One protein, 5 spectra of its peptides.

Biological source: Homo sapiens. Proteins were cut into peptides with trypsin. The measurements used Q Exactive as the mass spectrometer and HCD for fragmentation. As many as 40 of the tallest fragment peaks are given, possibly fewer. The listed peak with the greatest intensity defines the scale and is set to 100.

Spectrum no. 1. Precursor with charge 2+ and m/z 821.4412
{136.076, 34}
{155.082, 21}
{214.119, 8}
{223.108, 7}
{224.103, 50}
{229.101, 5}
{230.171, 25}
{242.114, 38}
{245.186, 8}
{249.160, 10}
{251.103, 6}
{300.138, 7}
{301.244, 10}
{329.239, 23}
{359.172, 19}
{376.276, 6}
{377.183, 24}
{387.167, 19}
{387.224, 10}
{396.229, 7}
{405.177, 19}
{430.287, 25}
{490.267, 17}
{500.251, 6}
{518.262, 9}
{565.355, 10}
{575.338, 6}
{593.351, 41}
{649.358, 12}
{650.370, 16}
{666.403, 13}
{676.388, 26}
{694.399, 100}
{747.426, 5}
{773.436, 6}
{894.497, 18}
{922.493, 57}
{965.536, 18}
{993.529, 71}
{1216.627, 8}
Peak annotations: 245.186 -> y2 +LI; 649.358 -> y6; 329.239 -> b1 +[TMT6plex]-V; 430.287 -> b2 +T; 593.351 -> b3 +Y; 694.399 -> b4 +T; 922.493 -> b6 +PM; 993.529 -> b7 +A; 575.338 -> b3-H2O; 676.388 -> b4-H2O; 773.436 -> b5-H2O; 1216.627 -> b10-H2O; 301.244 -> a1; 565.355 -> a3; 666.403 -> a4; 894.497 -> a6; 965.536 -> a7; 155.082 -> internal PG; 223.108 -> internal SY-CO; 224.103 -> internal PGS-H2O; 229.101 -> internal PM; 242.114 -> internal PGS; 251.103 -> internal SY; 300.138 -> internal PMA; 405.177 -> internal PGSY; 518.262 -> internal PGSYL; 136.076 -> imm(Y); 230.171 -> tag ion
Leading candidate: [TMT6plex]-VTYTPMAPGSYLI
Match probability: 99%

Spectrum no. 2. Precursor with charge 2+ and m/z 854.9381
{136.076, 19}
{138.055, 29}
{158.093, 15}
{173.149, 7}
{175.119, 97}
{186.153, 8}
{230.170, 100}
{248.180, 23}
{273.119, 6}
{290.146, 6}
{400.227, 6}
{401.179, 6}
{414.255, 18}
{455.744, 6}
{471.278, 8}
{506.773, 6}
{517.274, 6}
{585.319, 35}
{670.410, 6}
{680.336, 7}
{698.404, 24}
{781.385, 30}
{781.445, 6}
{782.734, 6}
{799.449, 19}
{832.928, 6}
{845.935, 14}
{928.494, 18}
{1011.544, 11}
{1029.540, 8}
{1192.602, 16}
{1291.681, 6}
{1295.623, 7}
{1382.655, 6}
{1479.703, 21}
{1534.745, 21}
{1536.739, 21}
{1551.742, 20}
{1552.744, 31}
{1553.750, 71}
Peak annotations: 175.119 -> y1 +R; 290.146 -> y2 +D; 517.274 -> y4 +VQ; 680.336 -> y5 +Y; 781.385 -> y6 +T; 1295.623 -> y11; 1382.655 -> y12 +S; 414.255 -> b2 +[TMT6plex]-PS; 471.278 -> b3 +G; 585.319 -> b4 +N; 698.404 -> b5 +L; 799.449 -> b6 +T; 928.494 -> b7 +E; 1029.540 -> b8 +T; 1192.602 -> b9 +Y; 1291.681 -> b10 +V; 158.093 -> y1-NH3; 273.119 -> y2-NH3; 401.179 -> y3-NH3; 781.445 -> b6-H2O; 670.410 -> a5; 845.935 -> parent-H2O++; 136.076 -> imm(Y); 230.170 -> tag ion
Leading candidate: [TMT6plex]-PSGNLTETYVQDR
Match probability: 99%

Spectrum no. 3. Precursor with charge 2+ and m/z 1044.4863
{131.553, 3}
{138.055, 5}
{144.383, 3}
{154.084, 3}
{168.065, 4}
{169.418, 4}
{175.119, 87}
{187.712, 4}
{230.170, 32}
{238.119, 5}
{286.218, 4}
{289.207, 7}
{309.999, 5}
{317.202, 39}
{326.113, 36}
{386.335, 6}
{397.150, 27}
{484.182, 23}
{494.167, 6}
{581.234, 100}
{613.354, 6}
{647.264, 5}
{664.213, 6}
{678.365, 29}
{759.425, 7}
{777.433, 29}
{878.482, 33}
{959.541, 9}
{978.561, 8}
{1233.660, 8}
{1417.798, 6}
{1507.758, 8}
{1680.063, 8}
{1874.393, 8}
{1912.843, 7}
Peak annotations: 175.119 -> y1 +R; 326.113 -> y2 +C[Trioxidation]; 397.150 -> y3 +A; 484.182 -> y4 +S; 581.234 -> y5 +P; 317.202 -> b1 +[TMT6plex]-S; 678.365 -> b4 +PYT; 777.433 -> b5 +V; 878.482 -> b6 +T; 1233.660 -> b10; 647.264 -> y12-H2O++; 759.425 -> b5-H2O; 959.541 -> b7-H2O; 289.207 -> a1; 230.170 -> tag ion
Leading candidate: [TMT6plex]-SPYTVTVGQAC[Carbamidomethyl]NPSAC[Trioxidation]R
Match probability: 90%

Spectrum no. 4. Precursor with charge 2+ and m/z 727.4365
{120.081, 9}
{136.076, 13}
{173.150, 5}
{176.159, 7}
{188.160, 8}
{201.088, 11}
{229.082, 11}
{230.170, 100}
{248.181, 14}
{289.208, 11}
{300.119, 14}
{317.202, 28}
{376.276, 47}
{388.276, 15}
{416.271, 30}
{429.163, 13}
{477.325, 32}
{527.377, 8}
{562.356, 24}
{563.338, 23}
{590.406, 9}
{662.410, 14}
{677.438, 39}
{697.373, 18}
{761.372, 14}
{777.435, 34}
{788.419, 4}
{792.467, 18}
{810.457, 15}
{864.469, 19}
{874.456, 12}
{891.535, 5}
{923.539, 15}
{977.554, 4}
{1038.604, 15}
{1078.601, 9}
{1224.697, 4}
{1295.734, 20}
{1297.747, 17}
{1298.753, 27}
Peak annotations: 376.276 -> y1 +K[TMT6plex]; 477.325 -> y2 +T; 590.406 -> y3 +L; 677.438 -> y4 +S; 792.467 -> y5 +D; 891.535 -> y6 +V; 1038.604 -> y7 +F; 317.202 -> b1 +[TMT6plex]-S; 416.271 -> b2 +V; 563.338 -> b3 +F; 662.410 -> b4 +V; 777.435 -> b5 +D; 864.469 -> b6 +S; 977.554 -> b7 +L; 1078.601 -> b8 +T; 289.208 -> a1; 388.276 -> a2; 120.081 -> imm(F); 230.170 -> tag ion
Leading candidate: [TMT6plex]-SVFVDSLTK[TMT6plex]
Match probability: 99%

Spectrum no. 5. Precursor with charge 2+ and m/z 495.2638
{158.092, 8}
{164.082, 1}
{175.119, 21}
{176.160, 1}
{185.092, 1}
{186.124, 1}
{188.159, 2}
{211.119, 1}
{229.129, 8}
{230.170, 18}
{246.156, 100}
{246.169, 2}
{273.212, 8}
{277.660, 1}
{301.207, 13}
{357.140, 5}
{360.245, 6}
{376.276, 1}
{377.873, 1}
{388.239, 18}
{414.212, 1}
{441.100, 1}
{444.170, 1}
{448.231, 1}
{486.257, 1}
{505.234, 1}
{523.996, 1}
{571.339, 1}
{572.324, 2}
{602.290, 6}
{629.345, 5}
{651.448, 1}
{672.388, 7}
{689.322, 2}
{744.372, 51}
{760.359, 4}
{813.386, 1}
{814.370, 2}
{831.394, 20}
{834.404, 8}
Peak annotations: 175.119 -> y1 +R; 246.156 -> y2 +A; 505.234 -> y5 +SGD; 602.290 -> y6 +P; 689.322 -> y7 +S; 301.207 -> b1 +[TMT6plex]-A; 388.239 -> b2 +S; 572.324 -> b4 +PS; 629.345 -> b5 +G; 744.372 -> b6 +D; 158.092 -> y1-NH3; 229.129 -> y2-NH3; 273.212 -> a1; 360.245 -> a2; 486.257 -> parent-H2O++; 185.092 -> internal SP; 357.140 -> internal PSGD; 230.170 -> tag ion
Leading candidate: [TMT6plex]-ASPSGDAR
Match probability: 99%

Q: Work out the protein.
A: Filamin-A (FLNA, P21333).